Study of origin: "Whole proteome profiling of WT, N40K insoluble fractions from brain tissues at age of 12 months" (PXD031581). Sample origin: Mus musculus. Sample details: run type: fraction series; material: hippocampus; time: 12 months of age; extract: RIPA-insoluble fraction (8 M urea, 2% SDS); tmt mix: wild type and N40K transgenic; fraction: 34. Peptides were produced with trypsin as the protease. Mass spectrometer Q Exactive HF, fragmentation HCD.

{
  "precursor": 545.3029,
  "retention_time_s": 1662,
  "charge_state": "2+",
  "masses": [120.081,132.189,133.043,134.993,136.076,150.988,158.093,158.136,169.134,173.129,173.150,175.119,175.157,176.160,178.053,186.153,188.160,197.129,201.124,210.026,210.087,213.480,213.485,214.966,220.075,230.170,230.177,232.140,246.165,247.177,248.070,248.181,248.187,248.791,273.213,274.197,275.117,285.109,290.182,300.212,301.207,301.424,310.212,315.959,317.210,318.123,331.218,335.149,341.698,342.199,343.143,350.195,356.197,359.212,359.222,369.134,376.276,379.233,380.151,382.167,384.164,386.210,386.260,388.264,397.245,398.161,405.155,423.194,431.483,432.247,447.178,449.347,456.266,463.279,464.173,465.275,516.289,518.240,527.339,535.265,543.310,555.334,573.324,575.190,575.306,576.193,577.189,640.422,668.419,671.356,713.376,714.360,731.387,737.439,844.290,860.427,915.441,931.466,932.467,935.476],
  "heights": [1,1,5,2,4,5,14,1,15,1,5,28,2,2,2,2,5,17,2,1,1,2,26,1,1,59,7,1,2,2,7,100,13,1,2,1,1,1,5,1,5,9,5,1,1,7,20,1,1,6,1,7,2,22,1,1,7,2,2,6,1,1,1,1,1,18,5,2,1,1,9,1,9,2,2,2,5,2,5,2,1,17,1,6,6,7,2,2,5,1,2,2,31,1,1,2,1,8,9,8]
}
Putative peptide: [+229.1629]-EPVLSC[+57.0215]R
Confidence: 98%
Other candidates: -
Modified residues: a TMT 6/10/11-plex tag on the N-terminus and carbamidomethylation on C6
Formula: C43[13C]4H81N12[15N]O14S
Calculated mass: 1088.5851 Da
Intensity explained: 38%
From protein: Ciliary neurotrophic factor receptor subunit alpha (Cntfr, O88507)
Protein positions: 111-117
Species: Mus musculus
Residues whose order the peaks leave open: none
Fragment assignments:
175.12 y(1)
335.15 y(2)
535.27 y(4)
731.39 y(6)
359.21 b(1)
456.27 b(2)
555.33 b(3)
668.42 b(4)
158.09 y(1)-NH3
318.12 y(2)-NH3
405.16 y(3)-NH3
518.24 y(4)-NH3
713.38 y(6)-H2O
714.36 y(6)-NH3
737.44 b(5)-H2O
331.22 a(1)
527.34 a(3)
640.42 a(4)
310.21 internal-PVL
397.25 internal-PVLS
133.04 Imm-C(cam)
230.17 cleaved tag